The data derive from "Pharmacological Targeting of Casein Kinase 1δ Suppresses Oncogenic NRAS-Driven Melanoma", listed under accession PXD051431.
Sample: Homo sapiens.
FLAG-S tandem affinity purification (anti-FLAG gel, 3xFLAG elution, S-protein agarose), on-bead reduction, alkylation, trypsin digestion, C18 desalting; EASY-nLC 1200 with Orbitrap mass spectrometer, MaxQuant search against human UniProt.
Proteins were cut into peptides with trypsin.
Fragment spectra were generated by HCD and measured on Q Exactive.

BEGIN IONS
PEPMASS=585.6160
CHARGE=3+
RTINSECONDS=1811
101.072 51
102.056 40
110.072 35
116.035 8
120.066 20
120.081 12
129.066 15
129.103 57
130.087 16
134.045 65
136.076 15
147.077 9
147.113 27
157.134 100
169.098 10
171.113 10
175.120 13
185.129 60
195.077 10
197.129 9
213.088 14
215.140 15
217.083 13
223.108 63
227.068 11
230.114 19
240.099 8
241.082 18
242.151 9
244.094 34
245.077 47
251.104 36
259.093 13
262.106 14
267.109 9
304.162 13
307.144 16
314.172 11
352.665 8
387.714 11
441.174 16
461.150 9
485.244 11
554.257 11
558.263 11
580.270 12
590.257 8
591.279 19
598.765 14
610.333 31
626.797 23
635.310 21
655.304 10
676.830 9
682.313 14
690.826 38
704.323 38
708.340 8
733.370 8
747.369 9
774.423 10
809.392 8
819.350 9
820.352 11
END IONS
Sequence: ALEEETKNHEAQIQD - 0.99
Chemical formula: C72H115N21O30
Calculated mass: 1753.8119 Da
Share of listed intensity explained: 43%
Backbone bonds with an ion: 7 of 14
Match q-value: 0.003
Protein: Myosin-10 (MYH10, P35580)
Position in protein: 1182-1196
Measured neutral mass: 1753.826 Da
Specificity: one end was not made by the enzyme
Peak labels: {"Imm-Q": 101.072, "Imm-E": 102.056, "Imm-H": 110.072, "y1-H2O": 116.035, "y1": 134.045, "a2": 157.134, "b2": 185.129, "y2-H2O": 244.094, "y2-NH3": 245.077, "y2": 262.106, "b3": 314.172, "b10++": 591.279, "b11++": 626.797, "b12-NH3++": 682.313, "b12++": 690.826, "b13++": 747.369}